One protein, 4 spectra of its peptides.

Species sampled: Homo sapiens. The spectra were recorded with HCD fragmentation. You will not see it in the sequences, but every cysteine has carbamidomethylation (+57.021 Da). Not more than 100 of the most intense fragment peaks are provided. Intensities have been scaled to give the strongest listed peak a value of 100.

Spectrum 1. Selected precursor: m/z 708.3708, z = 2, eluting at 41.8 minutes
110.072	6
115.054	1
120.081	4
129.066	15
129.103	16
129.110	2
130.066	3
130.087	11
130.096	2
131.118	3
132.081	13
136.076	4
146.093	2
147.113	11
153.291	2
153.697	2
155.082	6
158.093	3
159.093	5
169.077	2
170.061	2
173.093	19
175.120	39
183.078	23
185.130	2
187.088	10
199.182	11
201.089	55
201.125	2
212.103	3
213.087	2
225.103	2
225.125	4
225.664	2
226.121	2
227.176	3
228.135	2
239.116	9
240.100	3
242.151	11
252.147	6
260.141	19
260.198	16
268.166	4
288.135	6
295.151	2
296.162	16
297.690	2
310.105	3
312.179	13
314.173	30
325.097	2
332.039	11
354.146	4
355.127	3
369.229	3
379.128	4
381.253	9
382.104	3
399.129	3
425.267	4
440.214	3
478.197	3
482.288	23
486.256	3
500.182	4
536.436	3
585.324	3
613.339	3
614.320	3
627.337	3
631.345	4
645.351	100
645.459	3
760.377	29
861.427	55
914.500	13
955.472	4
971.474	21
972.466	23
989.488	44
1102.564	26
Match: EALLQTDYGLHR (99%)
Peaks accounted for: 175.120 y1; 312.179 y2; 425.267 y3; 482.288 y4; 645.351 y5; 760.377 y6; 861.427 y7; 989.488 y8; 1102.564 y9; 201.089 b2; 314.173 b3; 158.093 y1-NH3; 295.151 y2-NH3; 971.474 y8-H2O; 972.466 y8-NH3; 183.078 b2-H2O; 296.162 b3-H2O; 173.093 a2; 185.130 internal AL; 199.182 internal LL-CO; 227.176 internal LL; 242.151 internal LQ; 110.072 imm. H; 136.076 imm. Y

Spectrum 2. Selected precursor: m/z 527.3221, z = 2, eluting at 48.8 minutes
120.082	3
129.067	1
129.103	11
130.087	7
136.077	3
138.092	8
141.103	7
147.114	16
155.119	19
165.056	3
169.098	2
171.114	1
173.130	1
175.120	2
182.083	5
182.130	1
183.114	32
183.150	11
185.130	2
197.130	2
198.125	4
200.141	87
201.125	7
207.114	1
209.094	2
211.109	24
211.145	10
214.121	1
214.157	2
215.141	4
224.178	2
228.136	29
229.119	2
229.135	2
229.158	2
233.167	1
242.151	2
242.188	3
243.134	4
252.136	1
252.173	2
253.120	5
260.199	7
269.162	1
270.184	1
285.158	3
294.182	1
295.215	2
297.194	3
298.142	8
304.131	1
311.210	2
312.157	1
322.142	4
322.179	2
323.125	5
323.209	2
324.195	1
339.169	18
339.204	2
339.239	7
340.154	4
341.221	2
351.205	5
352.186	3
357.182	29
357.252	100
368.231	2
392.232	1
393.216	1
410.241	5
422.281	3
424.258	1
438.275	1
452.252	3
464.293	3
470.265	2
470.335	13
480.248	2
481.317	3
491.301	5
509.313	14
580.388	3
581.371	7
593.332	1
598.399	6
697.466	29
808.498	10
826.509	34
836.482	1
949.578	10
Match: NLEVQIPLK (99%)
Peaks accounted for: 147.114 y1; 260.199 y2; 357.252 y3; 470.335 y4; 598.399 y5; 697.466 y6; 826.509 y7; 228.136 b2; 357.182 b3; 129.103 y1-H2O; 130.087 y1-NH3; 242.188 y2-H2O; 339.239 y3-H2O; 581.371 y5-NH3; 808.498 y7-H2O; 211.109 b2-NH3; 339.169 b3-H2O; 340.154 b3-NH3; 200.141 a2; 183.150 internal IP-CO; 201.125 internal EV-CO; 211.145 internal IP; 214.157 internal QI-CO; 215.141 internal LE-CO; 229.119 internal EV; 242.151 internal QI; 243.134 internal LE; 339.204 internal QIP; 341.221 internal VQI; 438.275 internal VQIP; 470.265 internal LEVQ

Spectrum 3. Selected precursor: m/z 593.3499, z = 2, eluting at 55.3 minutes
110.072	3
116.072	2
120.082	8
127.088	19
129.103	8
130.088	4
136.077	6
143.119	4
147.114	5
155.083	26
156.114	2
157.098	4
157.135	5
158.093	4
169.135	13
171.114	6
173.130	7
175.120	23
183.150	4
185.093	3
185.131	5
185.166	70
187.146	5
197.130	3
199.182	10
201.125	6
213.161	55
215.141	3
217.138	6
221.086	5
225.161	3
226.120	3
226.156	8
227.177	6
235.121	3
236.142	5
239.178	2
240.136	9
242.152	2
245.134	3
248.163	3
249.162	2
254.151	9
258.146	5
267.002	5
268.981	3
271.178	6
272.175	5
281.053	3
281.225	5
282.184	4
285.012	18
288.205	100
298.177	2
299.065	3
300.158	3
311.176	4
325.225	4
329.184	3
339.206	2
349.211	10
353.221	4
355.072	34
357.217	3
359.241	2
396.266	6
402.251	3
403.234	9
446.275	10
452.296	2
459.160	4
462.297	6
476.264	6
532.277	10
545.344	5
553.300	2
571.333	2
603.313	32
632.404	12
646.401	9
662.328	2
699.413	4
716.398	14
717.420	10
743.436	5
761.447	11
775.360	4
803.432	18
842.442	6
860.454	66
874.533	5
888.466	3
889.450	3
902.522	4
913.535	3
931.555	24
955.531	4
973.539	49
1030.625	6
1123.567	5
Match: VLIGSLAEDLR (99%)
Peaks accounted for: 175.120 y1; 288.205 y2; 403.234 y3; 532.277 y4; 603.313 y5; 716.398 y6; 803.432 y7; 860.454 y8; 973.539 y9; 213.161 b2; 158.093 y1-NH3; 271.178 y2-NH3; 842.442 y8-H2O; 955.531 y9-H2O; 185.166 a2; 143.119 internal IG-CO; 157.135 internal LA-CO; 171.114 internal IG; 173.130 internal SL-CO; 185.131 internal LA; 199.182 internal LI-CO; 201.125 internal SL; 227.177 internal LI; 240.136 internal IGS-H2O; 258.146 internal IGS; 329.184 internal GSLA

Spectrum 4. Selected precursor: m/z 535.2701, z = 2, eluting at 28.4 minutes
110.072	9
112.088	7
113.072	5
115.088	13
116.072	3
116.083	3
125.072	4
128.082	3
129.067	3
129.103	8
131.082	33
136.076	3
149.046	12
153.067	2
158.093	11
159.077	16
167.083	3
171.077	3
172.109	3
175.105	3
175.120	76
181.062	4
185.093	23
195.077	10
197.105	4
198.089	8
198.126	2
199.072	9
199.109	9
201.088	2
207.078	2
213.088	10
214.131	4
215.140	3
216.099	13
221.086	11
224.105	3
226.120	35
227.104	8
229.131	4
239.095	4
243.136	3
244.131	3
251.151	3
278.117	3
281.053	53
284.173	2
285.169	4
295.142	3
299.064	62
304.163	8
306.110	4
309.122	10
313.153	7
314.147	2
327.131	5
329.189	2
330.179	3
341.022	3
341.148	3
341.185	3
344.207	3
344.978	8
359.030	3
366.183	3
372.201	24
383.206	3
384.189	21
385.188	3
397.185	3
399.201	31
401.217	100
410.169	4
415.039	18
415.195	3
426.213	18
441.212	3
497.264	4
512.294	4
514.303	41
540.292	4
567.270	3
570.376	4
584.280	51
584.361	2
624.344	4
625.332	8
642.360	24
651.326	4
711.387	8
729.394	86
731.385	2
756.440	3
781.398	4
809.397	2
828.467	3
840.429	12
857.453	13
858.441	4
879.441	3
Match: DPQSQLPER (99%)
Peaks accounted for: 175.120 y1; 304.163 y2; 401.217 y3; 514.303 y4; 642.360 y5; 729.394 y6; 857.453 y7; 213.088 b2; 341.148 b3; 158.093 y1-NH3; 383.206 y3-H2O; 384.189 y3-NH3; 625.332 y5-NH3; 711.387 y6-H2O; 840.429 y7-NH3; 195.077 b2-H2O; 410.169 b4-H2O; 185.093 a2; 313.153 a3; 198.089 internal QS-H2O; 198.126 internal PQ-CO; 199.109 internal PE-CO; 216.099 internal QS; 226.120 internal PQ; 227.104 internal PE; 441.212 internal PQSQ; 112.088 imm. R-NH3

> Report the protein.
Protocadherin-20 (PCDH20, Q8N6Y1).

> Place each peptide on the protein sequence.
VLIGSLAEDLR (80-90), DPQSQLPER (100-108), EALLQTDYGLHR (808-819), NLEVQIPLK (925-933).

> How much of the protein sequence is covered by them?
Coverage = 41/951 residues = 4%.